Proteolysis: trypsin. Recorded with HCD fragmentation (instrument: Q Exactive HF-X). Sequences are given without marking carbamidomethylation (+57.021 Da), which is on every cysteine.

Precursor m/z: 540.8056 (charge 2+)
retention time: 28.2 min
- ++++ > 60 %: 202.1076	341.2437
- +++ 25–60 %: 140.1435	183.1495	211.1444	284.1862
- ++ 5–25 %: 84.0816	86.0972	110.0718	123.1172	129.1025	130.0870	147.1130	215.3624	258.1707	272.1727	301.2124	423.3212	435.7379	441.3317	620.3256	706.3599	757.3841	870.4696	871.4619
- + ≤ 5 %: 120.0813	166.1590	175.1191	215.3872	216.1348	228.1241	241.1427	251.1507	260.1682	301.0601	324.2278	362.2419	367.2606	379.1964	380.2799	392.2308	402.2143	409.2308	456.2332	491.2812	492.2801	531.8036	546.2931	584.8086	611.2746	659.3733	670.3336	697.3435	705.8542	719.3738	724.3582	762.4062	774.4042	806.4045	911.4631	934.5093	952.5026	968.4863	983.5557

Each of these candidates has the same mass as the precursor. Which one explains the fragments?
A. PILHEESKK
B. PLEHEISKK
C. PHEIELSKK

Option A: PILHEESKK.

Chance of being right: 0.99
Peak annotations:
  84.08 K-NH3 immonium
  86.10 L/I immonium
  110.07 H immonium
  129.10 y1-H2O
  130.09 y1-NH3
  147.11 y1
  183.15 a2
  211.14 b2
  324.23 b3
  362.24 y3
  379.20 y6++
  435.74 y7++
  491.28 y4
  492.28 y8++
  531.80 p-H2O++
  620.33 y5
  719.37 b6
  757.38 y6
  806.40 b7
  870.47 y7
  934.51 b8
  983.56 y8